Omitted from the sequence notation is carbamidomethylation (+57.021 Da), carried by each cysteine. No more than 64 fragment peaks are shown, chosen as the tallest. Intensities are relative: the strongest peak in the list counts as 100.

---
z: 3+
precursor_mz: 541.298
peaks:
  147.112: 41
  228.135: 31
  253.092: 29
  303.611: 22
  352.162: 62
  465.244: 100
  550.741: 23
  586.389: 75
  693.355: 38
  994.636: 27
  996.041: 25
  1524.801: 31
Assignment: DHVLIDEDVVQVIK (confidence 0.90)
Mods: none; Molecular formula: C72H120N18O24; Monoisotopic mass: 1620.8723 Da; Protein: Developmentally-regulated GTP-binding protein 1 (CELE_T28D6.6, G5EGL2); Protein positions: 351-364; Species: Caenorhabditis elegans; Precursor neutral mass: 1620.872 Da; Residues the ladder does not order: D1-H2, I5-D6, E7-V9, V10-I13
Ion assignments:
  147.112 y1
  586.389 y5
  253.092 b2
  352.162 b3
  465.244 b4
  693.355 b6
  228.135 internal VQ

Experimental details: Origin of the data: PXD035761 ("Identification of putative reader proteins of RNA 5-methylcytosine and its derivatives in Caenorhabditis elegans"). The sample derives from Caenorhabditis elegans. Conditions of this sample: material: whole worm lysate, RNA bait pulldown; time: gravid adult; medium: NGM plates with E. coli HB101. Proteins were cut into peptides with trypsin. Mass spectrometer: Q Exactive. Fragment peaks have been charge-reduced to 1+ wherever their charge could be determined.